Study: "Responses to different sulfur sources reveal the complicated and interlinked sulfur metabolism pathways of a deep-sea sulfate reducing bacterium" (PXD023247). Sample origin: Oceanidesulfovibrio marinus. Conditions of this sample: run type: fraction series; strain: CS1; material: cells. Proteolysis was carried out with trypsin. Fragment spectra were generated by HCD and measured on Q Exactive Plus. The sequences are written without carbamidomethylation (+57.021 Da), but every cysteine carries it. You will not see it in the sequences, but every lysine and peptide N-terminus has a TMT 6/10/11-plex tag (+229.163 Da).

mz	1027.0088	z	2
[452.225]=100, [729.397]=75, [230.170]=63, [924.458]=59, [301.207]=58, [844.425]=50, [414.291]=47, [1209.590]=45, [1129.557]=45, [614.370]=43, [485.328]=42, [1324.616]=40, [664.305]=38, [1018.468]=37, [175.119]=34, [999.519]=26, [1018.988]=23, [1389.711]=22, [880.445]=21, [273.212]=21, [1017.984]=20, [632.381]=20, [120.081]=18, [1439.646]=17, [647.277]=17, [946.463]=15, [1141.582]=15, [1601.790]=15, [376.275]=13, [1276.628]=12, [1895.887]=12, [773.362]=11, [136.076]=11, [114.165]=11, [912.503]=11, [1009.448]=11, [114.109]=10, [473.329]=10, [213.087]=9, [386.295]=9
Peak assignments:
175.12 y_1
452.23 y_3
664.31 y_5
924.46 y_7
1209.59 y_10
1324.62 y_11
1439.65 y_12
301.21 b_1
414.29 b_2
485.33 b_3
614.37 b_4
729.40 b_5
844.43 b_6
1129.56 b_9
1276.63 b_10
1389.71 b_11
1601.79 b_13
647.28 y_5-NH3
273.21 a_1
386.30 a_2
213.09 int PD
120.08 immonium F
136.08 immonium Y
230.17 cleaved tag
Best hit: ALAEN[Deamidated]DGLDFLPDYNR
Certainty: very high, 99%
Monoisotopic mass: 2052.0003 Da; Precursor mass error: +1.3 ppm; Explained intensity: 77%; Bond coverage: 11 of 15; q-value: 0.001; Neutral mass: 2052.003 Da